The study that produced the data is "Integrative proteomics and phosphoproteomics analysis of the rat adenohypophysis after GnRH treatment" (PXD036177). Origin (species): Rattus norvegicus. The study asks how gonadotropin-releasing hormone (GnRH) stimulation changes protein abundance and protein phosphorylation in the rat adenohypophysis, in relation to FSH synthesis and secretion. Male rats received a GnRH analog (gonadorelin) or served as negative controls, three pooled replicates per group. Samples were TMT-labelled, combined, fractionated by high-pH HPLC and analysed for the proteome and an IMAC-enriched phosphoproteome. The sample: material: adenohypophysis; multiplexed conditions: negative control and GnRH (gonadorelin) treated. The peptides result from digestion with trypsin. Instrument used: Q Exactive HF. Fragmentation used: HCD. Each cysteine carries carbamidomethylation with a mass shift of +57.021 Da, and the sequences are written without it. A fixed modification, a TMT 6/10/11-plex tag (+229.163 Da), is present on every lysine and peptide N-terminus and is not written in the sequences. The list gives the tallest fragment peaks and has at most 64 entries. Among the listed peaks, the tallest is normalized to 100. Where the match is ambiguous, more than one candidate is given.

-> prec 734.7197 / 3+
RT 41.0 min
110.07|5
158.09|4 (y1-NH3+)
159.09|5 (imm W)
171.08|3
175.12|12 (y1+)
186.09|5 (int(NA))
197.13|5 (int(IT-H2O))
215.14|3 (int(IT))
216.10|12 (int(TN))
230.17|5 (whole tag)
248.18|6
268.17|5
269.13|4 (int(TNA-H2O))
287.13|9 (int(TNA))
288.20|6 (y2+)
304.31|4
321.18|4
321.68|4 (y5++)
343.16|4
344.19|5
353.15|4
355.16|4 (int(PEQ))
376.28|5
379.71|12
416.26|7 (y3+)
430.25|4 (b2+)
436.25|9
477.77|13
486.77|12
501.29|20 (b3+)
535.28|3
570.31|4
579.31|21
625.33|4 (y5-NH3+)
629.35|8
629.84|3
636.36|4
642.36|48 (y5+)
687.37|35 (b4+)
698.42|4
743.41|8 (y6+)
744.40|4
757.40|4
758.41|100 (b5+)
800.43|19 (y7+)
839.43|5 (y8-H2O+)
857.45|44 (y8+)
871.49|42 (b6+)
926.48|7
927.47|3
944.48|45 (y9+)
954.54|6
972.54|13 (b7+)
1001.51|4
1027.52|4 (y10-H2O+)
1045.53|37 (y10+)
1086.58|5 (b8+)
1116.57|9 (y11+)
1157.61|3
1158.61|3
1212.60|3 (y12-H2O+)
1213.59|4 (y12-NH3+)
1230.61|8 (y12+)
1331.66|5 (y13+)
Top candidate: EAAWAITNATSGGTPEQIR
Confidence in the match: 99%
Modified residues: only the fixed ones | Molecular formula: C92[13C]4H153N26[15N]O32 | Precursor mass error: +4.2 ppm | Intensity explained: 76% | Backbone bonds with an ion: 16 of 18 | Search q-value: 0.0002 | Taxon: Rattus norvegicus